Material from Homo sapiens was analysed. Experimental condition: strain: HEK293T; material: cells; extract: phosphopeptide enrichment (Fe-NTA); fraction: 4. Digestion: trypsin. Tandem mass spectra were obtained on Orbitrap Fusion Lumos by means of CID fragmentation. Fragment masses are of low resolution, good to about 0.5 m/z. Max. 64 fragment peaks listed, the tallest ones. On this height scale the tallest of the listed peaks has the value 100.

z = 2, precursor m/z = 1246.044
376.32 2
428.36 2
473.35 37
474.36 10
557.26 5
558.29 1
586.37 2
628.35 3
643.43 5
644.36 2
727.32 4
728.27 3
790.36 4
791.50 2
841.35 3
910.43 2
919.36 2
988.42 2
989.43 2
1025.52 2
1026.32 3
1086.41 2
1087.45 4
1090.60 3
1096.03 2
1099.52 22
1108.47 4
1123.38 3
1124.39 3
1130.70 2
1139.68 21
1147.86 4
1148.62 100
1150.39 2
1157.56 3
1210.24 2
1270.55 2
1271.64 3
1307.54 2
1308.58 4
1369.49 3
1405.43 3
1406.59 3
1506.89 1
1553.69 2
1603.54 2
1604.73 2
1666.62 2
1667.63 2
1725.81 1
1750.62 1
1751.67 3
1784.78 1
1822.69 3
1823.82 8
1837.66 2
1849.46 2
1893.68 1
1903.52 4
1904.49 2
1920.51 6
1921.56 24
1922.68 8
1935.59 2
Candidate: (tmt)-VVEAVNS(ph)DS(ph)DS(ph)EFGIPK(tmt)
Probability correct: 0.98
Next best: nothing close
Modified residues: a TMT 6/10/11-plex tag on the N-terminus, phosphorylation on S7, phosphorylation on S9, phosphorylation on S11 and a TMT 6/10/11-plex tag on K17
Formula: C93[13C]8H164N21[15N]2O43P3
Explained intensity: 29%
From protein: DNA topoisomerase 2-beta (TOP2B, Q02880)
Residues: 1516-1532
Taxon: Homo sapiens
Precursor neutral mass: 2490.073 Da
Fragment matches: 428.36 is b2, 473.35 is y2, 474.36 is y2 isotope, 557.26 is b3, 558.29 is b3 isotope, 586.37 is y3, 628.35 is b4, 643.43 is y4, 644.36 is y4 isotope, 727.32 is b5, 790.36 is y5, 791.50 is y5 isotope, 841.35 is b6, 910.43 is b7-H3PO4, 988.42 is y7-H3PO4, 1025.52 is b8-H3PO4, 1086.41 is y7, 1123.38 is b8, 1124.39 is b8 isotope, 1270.55 is y9-H3PO4, 1307.54 is b10-H3PO4, 1405.43 is b10, 1406.59 is b10 isotope, 1603.54 is b12-H3PO4, 1666.62 is y12-H3PO4, 1750.62 is b13-H3PO4